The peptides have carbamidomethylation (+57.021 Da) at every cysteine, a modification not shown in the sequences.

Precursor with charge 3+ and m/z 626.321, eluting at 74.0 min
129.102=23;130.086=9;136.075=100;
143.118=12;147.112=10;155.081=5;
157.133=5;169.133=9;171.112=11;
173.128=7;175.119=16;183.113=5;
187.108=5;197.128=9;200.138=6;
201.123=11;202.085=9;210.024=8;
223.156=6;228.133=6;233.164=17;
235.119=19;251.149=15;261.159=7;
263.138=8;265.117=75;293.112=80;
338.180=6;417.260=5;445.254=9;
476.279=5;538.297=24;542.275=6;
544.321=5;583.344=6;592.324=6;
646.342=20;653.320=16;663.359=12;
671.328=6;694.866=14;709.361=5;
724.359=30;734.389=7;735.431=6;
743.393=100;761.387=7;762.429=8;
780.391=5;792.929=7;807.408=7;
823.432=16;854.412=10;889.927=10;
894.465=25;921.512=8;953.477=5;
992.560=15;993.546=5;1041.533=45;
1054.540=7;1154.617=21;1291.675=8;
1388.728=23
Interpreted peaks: y1 175.12, y2 338.18, y4 538.30, y5 653.32, y6 724.36, y7 823.43, y8 894.47, y9 1041.53, y10 1154.62, y11 1291.68, y11(2+) 646.34, y12 1388.73, y12(2+) 694.87, y13(2+) 743.39, y14(2+) 792.93, b2 293.11, b9 1054.54, y13-H2O(2+) 734.39, b14-H2O(2+) 761.39, a2 265.12, int AV-CO 143.12, int VP-CO 169.13, int AV 171.11, int TV-CO 173.13, int TV-H2O 183.11, int VP 197.13, int TV 201.12, int HL-CO 223.16, int LF-CO 233.16, int PH 235.12, int HL 251.15, int LF 261.16, int VY 263.14, int PPHL 445.25, int PPHLF 592.32, int PPHLFA 663.36, imm(Y) 136.08
Best match: YEVPPHLFAVADTVYR [99%]
Mods: none; Elemental formula: C89H129N21O24; Monoisotopic mass: 1875.9519 Da; Intensity explained: 80%; Protein match: Unconventional myosin-Ic (MYO1C, O00159); Taxon: Homo sapiens

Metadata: The sample derives from Homo sapiens. Conditions of this sample: material: lung tissue; clinical group: lung adenocarcinoma tumor; method: nanoLC-MS/MS, Q Exactive Plus, data-dependent, label-free. Which fragmentation method? HCD.